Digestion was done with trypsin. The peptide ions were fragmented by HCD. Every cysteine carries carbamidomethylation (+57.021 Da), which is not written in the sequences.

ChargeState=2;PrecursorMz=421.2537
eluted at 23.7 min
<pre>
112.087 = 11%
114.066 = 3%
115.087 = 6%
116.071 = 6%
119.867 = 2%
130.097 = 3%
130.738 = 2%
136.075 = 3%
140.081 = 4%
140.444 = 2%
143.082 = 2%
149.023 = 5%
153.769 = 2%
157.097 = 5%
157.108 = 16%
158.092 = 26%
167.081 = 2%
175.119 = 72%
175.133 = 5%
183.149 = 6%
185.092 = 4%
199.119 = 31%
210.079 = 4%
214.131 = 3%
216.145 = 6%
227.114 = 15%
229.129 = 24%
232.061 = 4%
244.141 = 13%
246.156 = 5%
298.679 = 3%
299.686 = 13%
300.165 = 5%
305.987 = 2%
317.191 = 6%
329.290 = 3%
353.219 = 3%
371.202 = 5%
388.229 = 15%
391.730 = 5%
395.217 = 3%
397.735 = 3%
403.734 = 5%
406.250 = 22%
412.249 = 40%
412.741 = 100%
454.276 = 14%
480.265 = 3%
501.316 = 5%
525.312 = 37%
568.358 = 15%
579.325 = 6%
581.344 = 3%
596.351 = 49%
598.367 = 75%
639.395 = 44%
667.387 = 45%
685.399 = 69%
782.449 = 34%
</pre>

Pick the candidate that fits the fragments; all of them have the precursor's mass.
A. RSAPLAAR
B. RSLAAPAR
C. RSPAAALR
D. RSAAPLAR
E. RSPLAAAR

Option E, RSPLAAAR. Ion types: b and y; matched: 11 for A, 9 for B, 7 for C, 9 for D and 14 for E.

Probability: 99%
Ion assignments: 175.119: y1, 246.156: y2, 317.191: y3, 388.229: y4, 501.316: y5, 598.367: y6, 299.686: y6^2, 685.399: y7, 244.141: b2, 454.276: b4, 525.312: b5, 596.351: b6, 298.679: b6^2, 667.387: b7, 157.108: y1-H2O, 158.092: y1-NH3, 229.129: y2-NH3, 300.165: y3-NH3, 371.202: y4-NH3, 581.344: y6-NH3, 227.114: b2-NH3, 579.325: b6-NH3, 216.145: a2, 568.358: a6, 639.395: a7, 412.249: precursor-H2O^2, 412.741: precursor-NH3^2, 115.087: int AA-CO, 143.082: int AA, 157.097: int SP-CO, 167.081: int SP-H2O, 185.092: int SP, 353.219: int PLAA, 112.087: imm(R-NH3)